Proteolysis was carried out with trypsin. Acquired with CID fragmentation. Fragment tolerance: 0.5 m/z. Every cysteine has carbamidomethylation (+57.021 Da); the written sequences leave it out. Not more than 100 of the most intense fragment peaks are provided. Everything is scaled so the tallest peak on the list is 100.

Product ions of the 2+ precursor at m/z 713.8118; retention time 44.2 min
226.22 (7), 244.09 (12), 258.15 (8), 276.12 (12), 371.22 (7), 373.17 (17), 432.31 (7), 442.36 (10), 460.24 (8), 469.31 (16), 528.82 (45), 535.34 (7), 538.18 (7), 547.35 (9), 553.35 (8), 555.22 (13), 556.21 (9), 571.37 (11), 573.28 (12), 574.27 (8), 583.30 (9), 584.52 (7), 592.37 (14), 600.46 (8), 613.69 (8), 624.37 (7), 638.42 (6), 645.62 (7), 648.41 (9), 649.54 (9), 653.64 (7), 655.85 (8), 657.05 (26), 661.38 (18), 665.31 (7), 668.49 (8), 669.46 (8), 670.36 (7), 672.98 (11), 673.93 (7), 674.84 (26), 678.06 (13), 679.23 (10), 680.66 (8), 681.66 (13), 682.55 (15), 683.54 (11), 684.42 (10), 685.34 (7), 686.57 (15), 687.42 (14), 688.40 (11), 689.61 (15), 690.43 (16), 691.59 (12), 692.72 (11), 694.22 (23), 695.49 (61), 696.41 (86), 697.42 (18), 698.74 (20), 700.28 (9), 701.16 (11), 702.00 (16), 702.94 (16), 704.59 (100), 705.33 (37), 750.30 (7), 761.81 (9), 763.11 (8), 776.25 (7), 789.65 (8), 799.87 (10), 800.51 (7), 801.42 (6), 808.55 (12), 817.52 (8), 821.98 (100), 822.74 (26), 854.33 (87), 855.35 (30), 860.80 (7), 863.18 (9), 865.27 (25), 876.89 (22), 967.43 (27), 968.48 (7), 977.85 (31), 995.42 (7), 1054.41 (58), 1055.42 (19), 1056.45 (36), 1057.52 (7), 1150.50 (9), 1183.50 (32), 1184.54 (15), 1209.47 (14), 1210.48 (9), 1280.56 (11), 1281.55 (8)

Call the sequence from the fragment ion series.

The precursor m/z of 713.8118 at charge 2+ translates to a neutral mass of 1425.609 Da.

y series, reading in from the C-terminus, initial value water plus a proton (19.018):
y? 432.31: +413.29 = a gap, left open
y? 547.35: +115.04 = D
y? 694.22: +146.87 = tentatively F, or M(+15.99)
y? 854.33: +160.11 = C(+57.02)
y? 967.43: +113.10 = L/I
y? 1054.41: +86.98 = S
y? 1183.50: +129.09 = E
From the last y ion up to MH+: 243.12 = possibly D + K/Q, or E + N, or G + W, or R + S

b ladder as read from the N-terminus, with a proton (1.007) as the base:
b2 244.09: +243.08 = possibly D + K/Q, or E + N, or G + W, or R + S
b3 373.17: +129.08 = E
b4 460.24: +87.07 = S
b5 573.28: +113.04 = L/I
b? 995.42: +422.14 = a gap, left open
b? 1209.47: +214.05 = possibly D + V, or L/I + T
b? 1280.56: +71.09 = A
Spacing between the final b ion and MH+ minus water: 128.05 = K/Q

Putting the steps together: <243.08>ESLC<146.87>D<214.05>A(K/Q). This is not a full sequence. L is written for L/I.

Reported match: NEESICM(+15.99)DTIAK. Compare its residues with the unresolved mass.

The gap of 243.08 is NE, calculated 243.086.
The gap of 146.87 is M(+15.99), calculated 147.035.
The gap of 214.05 is TI, calculated 214.132.
Calculated mass 1425.612 Da; observed 1425.609 Da.

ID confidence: 0.99
Fragment matches:
y4	432.31
y5	547.35
y6	694.22
y7	854.33
y8	967.43
y9	1054.41
y10	1183.50
y10^2	592.37
b2	244.09
b3	373.17
b4	460.24
b5	573.28
b8	995.42
b10	1209.47
b11	1280.56
b5-H2O	555.22
b7-NH3	863.18
prec-H2O^2	704.59
y7 iso1	855.35
y8 iso1	968.48
y9 iso1	1055.42
y10 iso1	1184.54
b10 iso1	1210.48
b11 iso1	1281.55